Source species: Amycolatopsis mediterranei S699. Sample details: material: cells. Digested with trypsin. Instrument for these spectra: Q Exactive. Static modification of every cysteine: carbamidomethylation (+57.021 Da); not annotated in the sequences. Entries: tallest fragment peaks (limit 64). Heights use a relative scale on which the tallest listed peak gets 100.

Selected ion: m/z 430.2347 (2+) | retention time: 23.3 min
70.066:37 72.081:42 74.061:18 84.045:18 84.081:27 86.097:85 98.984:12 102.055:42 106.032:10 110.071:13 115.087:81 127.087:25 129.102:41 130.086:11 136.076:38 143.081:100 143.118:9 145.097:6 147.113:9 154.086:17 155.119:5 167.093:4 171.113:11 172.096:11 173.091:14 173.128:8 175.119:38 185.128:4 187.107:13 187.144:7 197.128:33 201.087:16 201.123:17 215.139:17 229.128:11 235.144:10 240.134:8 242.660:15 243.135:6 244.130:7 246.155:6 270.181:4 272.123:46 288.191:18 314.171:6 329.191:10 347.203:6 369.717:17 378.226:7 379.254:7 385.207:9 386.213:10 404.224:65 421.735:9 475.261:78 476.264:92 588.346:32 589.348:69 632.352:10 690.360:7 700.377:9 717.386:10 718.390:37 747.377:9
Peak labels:
y1 175.119
y2 246.155
y3 347.203
y4 404.224
y5 475.261
y6 588.346
y7 717.386
b2 143.081
b3 272.123
b4 385.207
y2-NH3 229.128
y3-H2O 329.191
y4-H2O 386.213
a2 115.087
a3 244.130
int(TA-CO) 145.097
int(TA) 173.091
int(LA) 185.128
int(AE) 201.087
int(EL-CO) 215.139
int(EL) 243.135
int(AEL) 314.171
imm(T) 74.061
imm(E-H2O) 84.045
imm(L/I) 86.097
imm(E) 102.055
Sequences that fit:
#1 AAELAGTAR (99%)
Modified residues: none | Molecular formula: C35H62N12O13 | Precursor mass error: -1.3 ppm | From protein: LmbE family protein (RAM_35985, A0A9R0P3Q7) | Protein positions: 146-154 | Species: Amycolatopsis mediterranei | Measured neutral mass: 858.455 Da | Residues the ladder does not order: none